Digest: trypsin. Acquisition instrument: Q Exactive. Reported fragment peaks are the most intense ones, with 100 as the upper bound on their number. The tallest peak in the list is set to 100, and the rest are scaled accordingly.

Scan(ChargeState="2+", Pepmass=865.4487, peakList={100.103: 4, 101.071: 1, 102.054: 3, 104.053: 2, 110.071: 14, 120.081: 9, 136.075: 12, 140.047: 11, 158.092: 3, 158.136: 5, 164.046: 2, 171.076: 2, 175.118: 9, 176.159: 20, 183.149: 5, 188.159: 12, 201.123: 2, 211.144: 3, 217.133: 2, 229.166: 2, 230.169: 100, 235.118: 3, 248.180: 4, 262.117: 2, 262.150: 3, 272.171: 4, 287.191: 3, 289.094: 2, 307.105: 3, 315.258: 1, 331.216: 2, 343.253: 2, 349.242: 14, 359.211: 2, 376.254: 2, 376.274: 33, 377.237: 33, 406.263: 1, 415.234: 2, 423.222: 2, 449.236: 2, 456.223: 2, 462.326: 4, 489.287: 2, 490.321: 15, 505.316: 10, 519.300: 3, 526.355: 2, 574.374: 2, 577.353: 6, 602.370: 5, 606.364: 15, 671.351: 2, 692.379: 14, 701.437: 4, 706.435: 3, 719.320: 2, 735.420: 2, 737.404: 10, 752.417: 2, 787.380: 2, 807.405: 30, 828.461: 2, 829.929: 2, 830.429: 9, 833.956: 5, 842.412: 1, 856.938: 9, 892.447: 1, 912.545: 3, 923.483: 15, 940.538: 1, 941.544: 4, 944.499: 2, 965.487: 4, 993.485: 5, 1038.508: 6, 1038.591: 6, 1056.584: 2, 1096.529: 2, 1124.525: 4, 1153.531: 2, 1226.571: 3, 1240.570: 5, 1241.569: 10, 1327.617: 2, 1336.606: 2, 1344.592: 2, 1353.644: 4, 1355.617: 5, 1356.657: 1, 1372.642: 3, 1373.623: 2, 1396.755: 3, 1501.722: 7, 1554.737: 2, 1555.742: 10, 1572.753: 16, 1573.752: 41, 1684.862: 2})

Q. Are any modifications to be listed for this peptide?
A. The answer is yes: a TMT 6/10/11-plex tag on the N-terminus and a TMT 6/10/11-plex tag on K10.

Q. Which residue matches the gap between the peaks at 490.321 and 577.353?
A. The distance between the peaks is 87.032, which fits the residue mass of serine (S), 87.032.

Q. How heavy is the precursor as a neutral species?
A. Result 1728.883 Da; calc: (m/z − 1.00728) × 2.

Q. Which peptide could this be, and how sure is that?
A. [+229.1629]-FLSDDWMTEK[+229.1629], probability 99%

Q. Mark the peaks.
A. 102.054 = Imm-E, 104.053 = Imm-M, 120.081 = Imm-F, 230.169 = tag ion, 349.242 = a1, 376.274 = y1, 377.237 = b1, 462.326 = a2, 490.321 = b2, 505.316 = y2, 577.353 = b3, 606.364 = y3, 692.379 = b4, 737.404 = y4, 807.405 = b5, 856.938 = parent-NH3++, 923.483 = y5, 965.487 = a6, 993.485 = b6, 1038.508 = y6, 1096.529 = a7, 1124.525 = b7, 1153.531 = y7, 1240.570 = y8, 1336.606 = b9-H2O, 1353.644 = y9

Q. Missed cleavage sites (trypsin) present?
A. No.

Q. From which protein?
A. Cystathionine beta-synthase (NEMVEDRAFT_v1g204029, A7RYI9), residues 367 to 376.

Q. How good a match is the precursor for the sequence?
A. The calculated value is m/z 865.4472, and the resulting error is +1.7 ppm.

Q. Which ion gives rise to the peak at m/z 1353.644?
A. m/z 1353.644 represents y9, namely the last 9 residues (LSDDWMTEK), charge 1+.